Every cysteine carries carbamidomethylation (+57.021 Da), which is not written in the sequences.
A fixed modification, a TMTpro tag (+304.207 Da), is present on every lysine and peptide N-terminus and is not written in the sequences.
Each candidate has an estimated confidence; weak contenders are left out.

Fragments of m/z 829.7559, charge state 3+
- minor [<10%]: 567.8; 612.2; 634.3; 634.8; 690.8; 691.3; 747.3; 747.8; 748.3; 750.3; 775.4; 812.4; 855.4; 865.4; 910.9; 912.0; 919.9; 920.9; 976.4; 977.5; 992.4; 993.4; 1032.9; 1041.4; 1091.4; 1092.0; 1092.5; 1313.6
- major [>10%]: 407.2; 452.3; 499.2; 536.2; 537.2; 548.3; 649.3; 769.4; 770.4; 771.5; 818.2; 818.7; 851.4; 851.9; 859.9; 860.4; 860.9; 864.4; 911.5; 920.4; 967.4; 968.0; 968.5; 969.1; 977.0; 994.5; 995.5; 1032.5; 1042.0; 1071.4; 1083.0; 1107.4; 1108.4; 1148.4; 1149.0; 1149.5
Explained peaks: y3 (407.2) | y4 (536.2) | y5 (649.3) | y6 (750.3) | y7 (864.4) | y8 (992.4) | y9 (1107.4) | y13^2 (747.3) | y15^2 (859.9) | b1 (452.3) | b4 (769.4) | b6 (994.5) | b9^2 (634.3) | b10^2 (691.3) | b11^2 (748.3) | b12^2 (812.4) | b14^2 (919.9) | b15^2 (977.0) | b17^2 (1092.0) | b14-H2O^2 (910.9) | b15-H2O^2 (968.0) | y4 isotope (537.2) | b4 isotope (770.4) | y7 isotope (865.4) | b6 isotope (995.5) | y9 isotope (1108.4)
Peptide: FFGLPQTGDLDQNTIETMR (confidence 99%)
Calculated mass: 2486.2436 Da
Error: +0.9 ppm
Intensity explained: 53%
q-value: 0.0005
Neutral mass: 2486.246 Da

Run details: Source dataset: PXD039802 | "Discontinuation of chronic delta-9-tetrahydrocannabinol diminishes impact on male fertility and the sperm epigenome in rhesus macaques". Sample origin: Macaca mulatta. Sample conditions: run type: fraction series; material: seminal fluid; mixed conditions: pre-THC, moderate THC, heavy THC and post-discontinuation samples plus pooled reference. Proteins were proteolysed with trypsin. Acquisition was done on Orbitrap Fusion. Fragment masses are of low resolution, good to about 0.5 m/z.